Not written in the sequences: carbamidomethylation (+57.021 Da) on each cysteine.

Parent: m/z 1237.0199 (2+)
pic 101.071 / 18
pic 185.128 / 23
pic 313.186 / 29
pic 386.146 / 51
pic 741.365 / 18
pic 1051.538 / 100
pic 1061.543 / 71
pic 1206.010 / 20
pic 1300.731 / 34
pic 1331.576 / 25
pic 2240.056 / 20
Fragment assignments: 185.13 = y1 +R(+10) | 313.19 = y2 +Q | 741.37 = y5 +QYH | 386.15 = b3 +CPQ | 101.07 = immonium Q
Putative peptide: CPQEGCGAAFSSLM(ox)GYQYHQR(+10) (confidence 0.60); something unlisted (confidence 0.40)
Precursor neutral mass: 2472.025 Da

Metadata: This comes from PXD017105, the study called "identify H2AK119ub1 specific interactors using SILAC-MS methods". The sample under study is from Homo sapiens. The peptides come from proteins digested with trypsin. Mass spectrometer: Q Exactive. Fragmentation method: HCD.